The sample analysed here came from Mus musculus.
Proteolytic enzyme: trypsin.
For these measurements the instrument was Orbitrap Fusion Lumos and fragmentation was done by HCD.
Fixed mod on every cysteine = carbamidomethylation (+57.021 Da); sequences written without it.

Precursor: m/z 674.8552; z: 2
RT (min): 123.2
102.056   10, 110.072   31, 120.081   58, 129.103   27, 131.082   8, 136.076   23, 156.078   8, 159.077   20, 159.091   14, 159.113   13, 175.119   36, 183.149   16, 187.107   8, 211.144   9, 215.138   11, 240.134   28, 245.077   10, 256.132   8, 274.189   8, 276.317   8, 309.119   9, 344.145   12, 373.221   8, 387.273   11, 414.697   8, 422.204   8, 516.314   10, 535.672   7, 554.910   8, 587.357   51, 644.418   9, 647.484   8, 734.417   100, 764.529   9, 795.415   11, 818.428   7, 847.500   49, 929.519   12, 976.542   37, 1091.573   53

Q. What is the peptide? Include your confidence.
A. ASVDELFAEIVR (prob. 99%)

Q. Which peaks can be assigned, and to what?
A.
* 102.056 = imm. E
* 120.081 = imm. F
* 131.082 = a2
* 159.077 = b2
* 159.113 = SV-CO internal
* 175.119 = y1
* 187.107 = SV internal
* 240.134 = b3-H2O
* 245.077 = DE internal
* 274.189 = y2
* 344.145 = VDE internal
* 387.273 = y3
* 516.314 = y4
* 587.357 = y5
* 734.417 = y6
* 847.500 = y7
* 976.542 = y8
* 1091.573 = y9

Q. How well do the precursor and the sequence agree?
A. The theoretical m/z is 674.8590, which gives an error of -5.6 ppm.